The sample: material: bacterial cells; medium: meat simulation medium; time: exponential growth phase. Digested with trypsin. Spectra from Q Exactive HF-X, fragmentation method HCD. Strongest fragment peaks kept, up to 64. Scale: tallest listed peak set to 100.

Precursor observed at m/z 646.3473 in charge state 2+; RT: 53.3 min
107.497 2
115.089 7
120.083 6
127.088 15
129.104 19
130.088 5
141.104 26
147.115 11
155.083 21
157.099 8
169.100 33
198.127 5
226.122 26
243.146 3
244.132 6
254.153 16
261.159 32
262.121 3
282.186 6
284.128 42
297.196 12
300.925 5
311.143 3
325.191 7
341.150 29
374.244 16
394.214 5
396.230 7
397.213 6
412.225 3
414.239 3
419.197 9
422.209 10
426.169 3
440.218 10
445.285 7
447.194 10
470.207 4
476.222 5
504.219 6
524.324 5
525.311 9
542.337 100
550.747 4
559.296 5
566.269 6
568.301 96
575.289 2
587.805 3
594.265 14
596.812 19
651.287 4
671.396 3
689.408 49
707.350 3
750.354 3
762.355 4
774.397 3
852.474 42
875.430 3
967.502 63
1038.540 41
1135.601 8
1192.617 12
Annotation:
147.115 → y1 +K
261.159 → y2 +N
374.244 → y3 +L
445.285 → y4 +A
542.337 → y5 +P
689.408 → y6 +F
852.474 → y7 +Y
967.502 → y8 +D
1038.540 → y9 +A
1135.601 → y10 +P
568.301 → y10^2+
1192.617 → y11 +G
596.812 → y11^2+
157.099 → b2 +VG
254.153 → b3 +P
325.191 → b4 +A
440.218 → b5 +D
750.354 → b7 +YF
130.088 → y1-NH3
244.132 → y2-NH3
525.311 → y5-NH3
559.296 → y10-H2O^2+
587.805 → y11-H2O^2+
422.209 → b5-H2O
129.104 → a2
297.196 → a4
412.225 → a5
127.088 → internal GP-CO
141.104 → internal PA-CO
155.083 → internal GP
169.100 → internal PA
226.122 → internal GPA
282.186 → internal PAL
284.128 → internal PAD
311.143 → internal YF
341.150 → internal GPAD
396.230 → internal PALN
426.169 → internal DYF
447.194 → internal PADY
594.265 → internal PADYF
120.083 → immonium F
Proposed peptide: VGPADYFPALNK (prob. 99%)
Matched intensity: 89%; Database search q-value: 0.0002; Order not fixed by the main ion series: none